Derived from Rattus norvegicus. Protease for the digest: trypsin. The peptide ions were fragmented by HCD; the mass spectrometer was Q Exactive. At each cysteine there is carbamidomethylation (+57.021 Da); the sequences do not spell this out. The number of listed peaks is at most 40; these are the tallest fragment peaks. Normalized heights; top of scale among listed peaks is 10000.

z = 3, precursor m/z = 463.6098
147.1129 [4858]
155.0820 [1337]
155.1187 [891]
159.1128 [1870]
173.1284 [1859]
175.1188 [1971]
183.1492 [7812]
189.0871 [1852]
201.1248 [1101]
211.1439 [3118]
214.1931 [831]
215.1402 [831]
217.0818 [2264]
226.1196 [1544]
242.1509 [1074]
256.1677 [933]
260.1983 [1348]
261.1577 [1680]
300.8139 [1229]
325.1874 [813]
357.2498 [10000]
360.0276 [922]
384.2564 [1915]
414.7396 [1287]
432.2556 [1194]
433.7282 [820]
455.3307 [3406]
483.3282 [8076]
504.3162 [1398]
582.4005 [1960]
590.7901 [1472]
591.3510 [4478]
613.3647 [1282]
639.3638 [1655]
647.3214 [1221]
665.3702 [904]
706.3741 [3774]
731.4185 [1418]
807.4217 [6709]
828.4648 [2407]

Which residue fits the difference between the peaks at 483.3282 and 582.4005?
Taking the difference yields 99.0723, in agreement with valine (V), residue mass 99.0684.

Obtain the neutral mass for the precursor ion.
1387.808 Da, obtained as 3 × (m/z − 1.00728).

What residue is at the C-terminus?
Lysine (K)

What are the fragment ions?
y1 = 147.1129; int(VT-CO) = 173.1284; int(PL-CO) = 183.1492; int(TD-CO) = 189.0871; int(VT) = 201.1248; int(PL) = 211.1439; a2 = 214.1931; int(TD) = 217.0818; int(AAV) = 242.1509; int(IAA) = 256.1677; y2 = 260.1983; y3 = 357.2498; b4 = 384.2564; a5 = 455.3307; b5 = 483.3282; y4 = 504.3162; b6 = 582.4005; y5 = 591.3510; y6 = 706.3741; y7 = 807.4217

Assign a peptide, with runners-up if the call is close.
KIAAVVTDSFPLK
Reliability: 0.99

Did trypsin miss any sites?
Total missed: 1 (after K1).

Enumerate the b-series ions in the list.
b4, b5 and b6.

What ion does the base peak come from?
m/z 357.2498 = y3; the last 3 residues (PLK), charge 1+.